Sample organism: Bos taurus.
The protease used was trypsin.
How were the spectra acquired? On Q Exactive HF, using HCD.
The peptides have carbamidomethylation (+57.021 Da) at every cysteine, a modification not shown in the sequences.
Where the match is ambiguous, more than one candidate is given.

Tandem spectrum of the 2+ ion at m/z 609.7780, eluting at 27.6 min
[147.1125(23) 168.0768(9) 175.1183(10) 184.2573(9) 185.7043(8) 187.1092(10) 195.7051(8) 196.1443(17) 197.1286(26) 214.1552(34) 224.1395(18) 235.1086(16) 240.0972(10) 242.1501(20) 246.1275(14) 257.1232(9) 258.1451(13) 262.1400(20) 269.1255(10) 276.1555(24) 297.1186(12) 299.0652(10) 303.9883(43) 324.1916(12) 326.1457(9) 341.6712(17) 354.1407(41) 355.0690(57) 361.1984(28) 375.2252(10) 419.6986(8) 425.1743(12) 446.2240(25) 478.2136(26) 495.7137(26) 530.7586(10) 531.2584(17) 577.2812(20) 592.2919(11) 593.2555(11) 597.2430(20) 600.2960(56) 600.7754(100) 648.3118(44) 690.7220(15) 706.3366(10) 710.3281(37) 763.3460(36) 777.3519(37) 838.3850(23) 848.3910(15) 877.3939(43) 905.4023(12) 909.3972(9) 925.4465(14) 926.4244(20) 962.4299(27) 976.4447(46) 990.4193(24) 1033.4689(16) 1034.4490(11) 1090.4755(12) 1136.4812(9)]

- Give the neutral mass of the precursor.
  Applying (m/z − 1.00728) × 2 yields 1217.541 Da.

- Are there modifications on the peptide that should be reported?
  No, none.

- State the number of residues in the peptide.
  Residue count: 12.

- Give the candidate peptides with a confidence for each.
  QGAGGAEGTEWR
Probability correct: 99%

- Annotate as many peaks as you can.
  168.0768  b2-H2O
175.1183  y1
240.0972  b3-NH3
257.1232  b3
297.1186  b4-NH3
354.1407  b5-NH3
361.1984  y2
425.1743  b6-NH3
600.7754  parent-H2O++
648.3118  y5
777.3519  y6
848.3910  y7
905.4023  y8
962.4299  y9
1033.4689  y10
1090.4755  y11
Another precursor seems to contribute: QLVNGEVSDEK (2+), giving y1 147.1125, b2 242.1501, y2 276.1555, y4 478.2136, y5 577.2812, y7 763.3460, y8 877.3939